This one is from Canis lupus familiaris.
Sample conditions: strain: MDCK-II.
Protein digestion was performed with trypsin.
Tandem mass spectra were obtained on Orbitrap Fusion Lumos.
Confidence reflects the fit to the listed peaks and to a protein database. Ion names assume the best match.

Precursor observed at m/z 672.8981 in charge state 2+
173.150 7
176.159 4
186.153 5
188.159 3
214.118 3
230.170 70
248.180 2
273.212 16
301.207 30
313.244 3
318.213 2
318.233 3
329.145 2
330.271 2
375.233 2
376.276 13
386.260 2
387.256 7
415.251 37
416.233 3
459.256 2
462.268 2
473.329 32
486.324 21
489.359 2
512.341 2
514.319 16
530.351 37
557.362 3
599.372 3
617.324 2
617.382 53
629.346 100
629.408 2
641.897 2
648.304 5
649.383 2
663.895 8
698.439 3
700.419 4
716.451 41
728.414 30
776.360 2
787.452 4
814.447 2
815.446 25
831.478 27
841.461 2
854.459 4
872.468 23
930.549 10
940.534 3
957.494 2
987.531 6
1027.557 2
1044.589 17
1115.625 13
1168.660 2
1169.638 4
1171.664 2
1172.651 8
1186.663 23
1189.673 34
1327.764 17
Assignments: 214.118 -> internal-NV, 230.170 -> cleaved tag, 273.212 -> a1, 301.207 -> b1, 329.145 -> internal-NVD, 376.276 -> y1, 387.256 -> a2, 415.251 -> b2, 473.329 -> y2, 486.324 -> a3, 512.341 -> y3-H2O, 514.319 -> b3, 530.351 -> y3, 599.372 -> y4-H2O, 617.382 -> y4, 629.346 -> b4, 663.895 -> p-H2O²⁺, 698.439 -> y5-H2O, 700.419 -> a5, 716.451 -> y5, 728.414 -> b5, 787.452 -> a6, 814.447 -> y6-NH3, 815.446 -> b6, 831.478 -> y6, 854.459 -> b7-H2O, 872.468 -> b7, 930.549 -> y7, 1027.557 -> y8-NH3, 1044.589 -> y8
Likeliest peptide: [TMT6plex]-ANVDVSGPK[TMT6plex]
Estimated probability: 99%
Explained intensity: 78% | Bond coverage: 8 of 8 | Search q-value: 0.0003 | Measured neutral mass: 1343.782 Da | Order not fixed by the main ion series: none